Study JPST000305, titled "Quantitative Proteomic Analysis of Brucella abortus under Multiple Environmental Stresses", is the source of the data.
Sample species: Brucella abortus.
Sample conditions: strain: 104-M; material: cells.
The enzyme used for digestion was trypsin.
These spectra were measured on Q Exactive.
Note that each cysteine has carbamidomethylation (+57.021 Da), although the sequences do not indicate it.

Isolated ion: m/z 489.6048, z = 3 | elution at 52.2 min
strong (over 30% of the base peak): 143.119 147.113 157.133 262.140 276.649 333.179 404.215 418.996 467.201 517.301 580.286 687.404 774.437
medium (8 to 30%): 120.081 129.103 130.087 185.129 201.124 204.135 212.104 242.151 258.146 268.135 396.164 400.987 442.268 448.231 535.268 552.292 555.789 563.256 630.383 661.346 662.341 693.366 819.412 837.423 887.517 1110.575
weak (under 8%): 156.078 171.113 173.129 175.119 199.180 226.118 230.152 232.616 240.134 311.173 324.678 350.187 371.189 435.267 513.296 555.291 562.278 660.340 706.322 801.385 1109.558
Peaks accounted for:
  147.113 y1
  262.140 y2
  333.179 y3
  404.215 y4
  517.301 y5
  630.383 y6
  687.404 y7
  774.437 y8
  887.517 y9
  396.164 b4
  467.201 b5
  580.286 b6
  693.366 b7
  837.423 b9
  129.103 y1-H2O
  130.087 y1-NH3
  562.278 b6-H2O
  563.256 b6-NH3
  819.412 b9-H2O
  552.292 a6
  143.119 GI-CO internal
  157.133 AI-CO internal
  171.113 GI internal
  173.129 LS-CO internal
  185.129 AI internal
  201.124 LS internal
  240.134 LSG-H2O internal
  258.146 LSG internal
What it could be: {"GSHNAILSGILAADK": "99%"}
Chemical formula: C63H107N19O21; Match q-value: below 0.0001; Source protein: Electron transfer flavoprotein-ubiquinone oxidoreductase (BruAb1_0640, Q57EB9); Neutral mass: 1465.793 Da; Order not shown by the fragments: G1-N4